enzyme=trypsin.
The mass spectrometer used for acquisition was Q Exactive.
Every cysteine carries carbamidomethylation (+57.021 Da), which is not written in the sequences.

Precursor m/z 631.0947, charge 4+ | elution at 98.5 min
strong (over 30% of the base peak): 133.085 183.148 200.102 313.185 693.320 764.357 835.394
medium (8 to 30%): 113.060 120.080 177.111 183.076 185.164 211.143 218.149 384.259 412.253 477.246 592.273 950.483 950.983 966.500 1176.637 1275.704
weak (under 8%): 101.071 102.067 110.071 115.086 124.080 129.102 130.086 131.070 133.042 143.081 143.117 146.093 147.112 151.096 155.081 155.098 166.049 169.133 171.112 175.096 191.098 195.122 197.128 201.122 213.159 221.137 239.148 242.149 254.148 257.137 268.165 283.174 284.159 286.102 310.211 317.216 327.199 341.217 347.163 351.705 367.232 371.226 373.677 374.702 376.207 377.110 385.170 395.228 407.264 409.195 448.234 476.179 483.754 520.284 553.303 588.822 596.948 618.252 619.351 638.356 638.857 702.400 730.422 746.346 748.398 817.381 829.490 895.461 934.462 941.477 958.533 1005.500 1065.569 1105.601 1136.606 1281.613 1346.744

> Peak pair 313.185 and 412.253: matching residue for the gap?
Gap 99.068: valine (V), residue mass 99.068.

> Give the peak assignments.
- 101.071: immonium Q
- 110.071: immonium H
- 115.086: int(AA-CO)
- 120.080: immonium F
- 129.102: y1-H2O
- 130.086: y1-NH3
- 133.042: immonium C(cam)
- 143.081: int(AA)
- 143.117: int(AV-CO)
- 147.112: y1
- 169.133: int(VP-CO)
- 171.112: int(AV)
- 183.076: b2-NH3
- 183.148: int(PL-CO)
- 185.164: int(LV-CO)
- 197.128: int(VP)
- 200.102: b2
- 201.122: y2-NH3
- 211.143: int(PL)
- 213.159: int(LV)
- 218.149: y2
- 242.149: int(QL)
- 284.159: int(PVS)
- 310.211: int(LVP)
- 313.185: b3
- 317.216: y3
- 341.217: int(QLV)
- 347.163: y6²⁺
- 373.677: y7-H2O²⁺
- 377.110: int(TDC)
- 384.259: a4
- 395.228: b4-NH3
- 407.264: int(VPLP)
- 409.195: y8-H2O²⁺
- 412.253: b4
- 476.179: int(TDCV)
- 477.246: y4
- 520.284: int(PVSVH)
- 592.273: y5
- 619.351: int(PVSVHV)
- 693.320: y6
- 746.346: y7-H2O
- 764.357: y7
- 817.381: y8-H2O
- 835.394: y8
- 934.462: y9
- 941.477: y18-H2O²⁺
- 950.483: y18²⁺
- 950.983: y18²⁺+i
- 1005.500: y10
- 1281.613: y12

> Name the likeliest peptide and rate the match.
1. AQLVPLPVSVHVEFAVAATDCVAK (near certain)

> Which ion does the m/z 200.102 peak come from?
The identity of the m/z 200.102 peak is b2: the first 2 residues (AQ), charge 1+.

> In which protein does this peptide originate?
Alpha-2-HS-glycoprotein (AHSG, A0A5F5Q0V8), residues 187 to 210.

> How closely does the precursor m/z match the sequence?
m/z (calc) = 631.0925; error = +3.4 ppm.

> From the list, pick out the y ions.
y1, y2, y3, y4, y5, y6, y7, y8, y9, y10, y12 and y18.